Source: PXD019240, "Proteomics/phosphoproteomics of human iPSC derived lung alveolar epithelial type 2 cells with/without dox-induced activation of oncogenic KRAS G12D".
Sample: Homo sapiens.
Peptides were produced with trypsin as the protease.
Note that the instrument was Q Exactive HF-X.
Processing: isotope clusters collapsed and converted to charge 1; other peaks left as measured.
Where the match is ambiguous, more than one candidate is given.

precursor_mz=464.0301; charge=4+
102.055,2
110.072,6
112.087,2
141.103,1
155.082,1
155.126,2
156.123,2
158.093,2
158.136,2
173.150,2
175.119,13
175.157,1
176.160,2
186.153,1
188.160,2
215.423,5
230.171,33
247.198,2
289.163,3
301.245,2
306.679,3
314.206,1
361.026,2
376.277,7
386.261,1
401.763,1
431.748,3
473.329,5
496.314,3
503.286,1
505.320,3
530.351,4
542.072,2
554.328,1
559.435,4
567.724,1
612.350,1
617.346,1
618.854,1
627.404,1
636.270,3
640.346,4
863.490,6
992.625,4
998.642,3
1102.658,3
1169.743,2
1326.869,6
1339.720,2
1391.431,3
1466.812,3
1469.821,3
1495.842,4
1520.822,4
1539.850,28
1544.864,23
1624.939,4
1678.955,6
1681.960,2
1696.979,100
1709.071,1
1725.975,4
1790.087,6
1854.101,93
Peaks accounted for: 376.277 y1 +K[TMT6plex]; 505.320 y2 +E; 496.314 y4^2 +K[TMT6plex]E; 431.748 b3^2 +[TMT6plex]-K[TMT6plex]C[Carbamidomethyl]D; 617.346 y3-17; 559.435 a1; 102.055 imm. E; 230.171 cleaved tag
Best hit: [TMT6plex]-K[TMT6plex]C[Carbamidomethyl]DK[TMT6plex]EEK[TMT6plex] (90%)
Mods: a TMT 6/10/11-plex tag on the N-terminus, a TMT 6/10/11-plex tag on K1, carbamidomethylation on C2, a TMT 6/10/11-plex tag on K4 and a TMT 6/10/11-plex tag on K7 | Chemical formula: C69[13C]16H145N15[15N]4O23S | Calculated mass: 1852.0900 Da | Precursor mass error: +0.7 ppm | Backbone bonds with an ion: 3 of 6 | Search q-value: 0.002 | Protein: Charged multivesicular body protein 1b (CHMP1B, Q7LBR1) | Measured neutral mass: 1852.091 Da | Residues the ladder does not order: K1-D3, K4-E5